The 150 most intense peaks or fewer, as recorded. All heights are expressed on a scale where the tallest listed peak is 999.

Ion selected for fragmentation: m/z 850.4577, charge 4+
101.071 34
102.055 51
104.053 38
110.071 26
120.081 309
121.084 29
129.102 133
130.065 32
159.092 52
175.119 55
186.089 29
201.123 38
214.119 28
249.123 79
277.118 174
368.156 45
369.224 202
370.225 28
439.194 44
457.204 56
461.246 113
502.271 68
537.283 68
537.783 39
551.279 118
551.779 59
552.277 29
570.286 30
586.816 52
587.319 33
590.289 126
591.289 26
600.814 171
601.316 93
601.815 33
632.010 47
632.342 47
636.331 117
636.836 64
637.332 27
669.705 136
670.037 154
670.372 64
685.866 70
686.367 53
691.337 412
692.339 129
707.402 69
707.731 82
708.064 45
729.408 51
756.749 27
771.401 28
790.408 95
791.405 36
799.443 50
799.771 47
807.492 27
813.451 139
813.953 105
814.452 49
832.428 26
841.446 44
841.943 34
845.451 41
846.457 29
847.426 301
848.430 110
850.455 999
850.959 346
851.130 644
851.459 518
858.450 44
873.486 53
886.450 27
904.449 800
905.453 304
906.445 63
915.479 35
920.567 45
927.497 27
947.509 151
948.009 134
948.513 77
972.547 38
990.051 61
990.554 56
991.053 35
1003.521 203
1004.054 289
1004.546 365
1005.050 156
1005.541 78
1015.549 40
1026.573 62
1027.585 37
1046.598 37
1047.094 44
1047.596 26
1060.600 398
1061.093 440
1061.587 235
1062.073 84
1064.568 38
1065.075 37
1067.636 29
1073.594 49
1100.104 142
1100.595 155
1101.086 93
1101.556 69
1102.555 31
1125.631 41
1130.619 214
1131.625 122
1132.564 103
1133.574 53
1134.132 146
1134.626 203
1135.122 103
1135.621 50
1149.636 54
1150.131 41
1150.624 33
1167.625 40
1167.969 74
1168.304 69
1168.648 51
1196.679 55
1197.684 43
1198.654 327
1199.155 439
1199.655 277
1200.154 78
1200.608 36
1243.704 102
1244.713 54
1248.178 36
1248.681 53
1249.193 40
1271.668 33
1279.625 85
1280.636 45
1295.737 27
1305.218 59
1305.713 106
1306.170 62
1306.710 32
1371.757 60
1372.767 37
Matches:
1. MGKGKGAVEGWVAVVRPGNILFEVGGVTESQAR [almost certain, 99%]
Mass error: +2.6 ppm | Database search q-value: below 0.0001 | Organism: Akkermansia muciniphila | Order not shown by the fragments: M1-K5, G6-V8, V15-R16, P17-N19, S30-A32
Ions assigned:
101.071: imm Q
102.055: imm E
104.053: imm M
120.081: imm F
121.084: imm F 13C
159.092: imm W
175.119: y1
201.123: int. VT
214.119: int. VGG
249.123: int. FE-CO
277.118: int. FE
461.246: y4
502.271: b5
551.279: b11 2+
551.779: b11 2+ 13C
552.277: b11 2+ 13C2
590.289: y5
591.289: y5 13C
600.814: b12 2+
601.316: b12 2+ 13C
601.815: b12 2+ 13C2
632.010: b19 3+
632.342: b19 3+ 13C
636.331: b13 2+
636.836: b13 2+ 13C
637.332: b13 2+ 13C2
669.705: b20 3+
670.037: b20 3+ 13C
670.372: b20 3+ 13C2
685.866: b14 2+
686.367: b14 2+ 13C
691.337: y6
692.339: y6 13C
707.402: b21 3+
707.731: b21 3+ 13C
708.064: b21 3+ 13C2
729.408: b8
790.408: y7
791.405: y7 13C
799.443: b23 3+
799.771: b23 3+ 13C
813.451: b16 2+
813.953: b16 2+ 13C
814.452: b16 2+ 13C2
847.426: y8
848.430: y8 13C
850.455: parent 4+
858.450: b9
886.450: y9-H2O
904.449: y9
905.453: y9 13C
915.479: b10
947.509: b19 2+
948.009: b19 2+ 13C
948.513: b19 2+ 13C2
1003.521: y10
1004.054: b20 2+
1060.600: b21 2+
1061.093: b21 2+ 13C
1061.587: b21 2+ 13C2
1064.568: y20 2+
1065.075: y20 2+ 13C
1100.104: y21 2+
1101.556: b11
1102.555: b11 13C
1125.631: b22-NH3 2+
1132.564: y11
1133.574: y11 13C
1134.132: b22 2+
1134.626: b22 2+ 13C
1135.122: b22 2+ 13C2
1135.621: b22 2+ 13C3
1149.636: y22 2+
1150.131: y22 2+ 13C
1150.624: y22 2+ 13C2
1198.654: b23 2+
1199.155: b23 2+ 13C
1199.655: b23 2+ 13C2
1200.154: b23 2+ 13C3
1200.608: b12
1248.178: b24 2+
1248.681: b24 2+ 13C
1249.193: b24 2+ 13C2
1271.668: b13
1279.625: y12
1280.636: y12 13C
1305.218: b26 2+
1305.713: b26 2+ 13C
Likely interfering peptide: EAQGAIGTVYDLLPPR [z=2] - y3 369.224, b5 457.204, b6 570.286, y7 873.486, y8 972.547, y9 1073.594, y10 1130.619, y11 1243.704, y13 1371.757

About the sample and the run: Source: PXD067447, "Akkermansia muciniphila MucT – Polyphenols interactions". Species: Akkermansia muciniphila ATCC BAA-835. Recorded for this sample: strain: MucT (ATCC BAA-835); material: cells; medium: basal medium; treatment: vehicle control; time: 12 h. Proteins were digested with trypsin. Instrument: Orbitrap Exploris 480 (fragmentation by HCD).